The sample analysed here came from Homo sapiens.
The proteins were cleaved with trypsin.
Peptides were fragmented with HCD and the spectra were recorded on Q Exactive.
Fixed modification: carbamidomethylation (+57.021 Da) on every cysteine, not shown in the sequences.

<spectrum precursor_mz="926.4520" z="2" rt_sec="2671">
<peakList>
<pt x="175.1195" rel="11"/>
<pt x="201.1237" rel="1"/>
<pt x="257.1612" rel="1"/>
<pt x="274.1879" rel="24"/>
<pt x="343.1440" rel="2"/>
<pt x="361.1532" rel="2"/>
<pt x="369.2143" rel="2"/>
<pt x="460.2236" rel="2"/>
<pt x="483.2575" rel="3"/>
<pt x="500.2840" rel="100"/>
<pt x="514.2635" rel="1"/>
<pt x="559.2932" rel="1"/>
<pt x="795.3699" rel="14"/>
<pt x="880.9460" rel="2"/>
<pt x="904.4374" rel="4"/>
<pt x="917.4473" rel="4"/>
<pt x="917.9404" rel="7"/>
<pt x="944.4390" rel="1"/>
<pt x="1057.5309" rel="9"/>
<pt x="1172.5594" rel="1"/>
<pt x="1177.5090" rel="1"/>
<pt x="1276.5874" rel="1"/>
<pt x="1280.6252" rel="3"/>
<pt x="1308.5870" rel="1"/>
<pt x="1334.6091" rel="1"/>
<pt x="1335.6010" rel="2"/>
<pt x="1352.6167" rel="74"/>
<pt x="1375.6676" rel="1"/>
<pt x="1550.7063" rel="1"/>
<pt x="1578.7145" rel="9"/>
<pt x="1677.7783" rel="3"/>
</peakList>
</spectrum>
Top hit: VTCVVVDISQNDPEVR, carrying a sodium ion in place of a proton (+21.982 Da) at an undetermined site (prob. 90%)
Observed mass: 1850.889 Da
Annotated peaks: y1 175.1195, y2 274.1879, y4 500.2840, y8 944.4390, y9 1057.5309, b2 201.1237, b3 361.1532, b4 460.2236, b5 559.2932, b7 795.3699, b12 1352.6167, b14 1578.7145, b15 1677.7783, y2-NH3 257.1612, y4-NH3 483.2575, y10-NH3 1177.5090, y11-NH3 1276.5874, b3-H2O 343.1440, b12-H2O 1334.6091, b12-NH3 1335.6010, parent-H2O++ 917.4473, parent-NH3++ 917.9404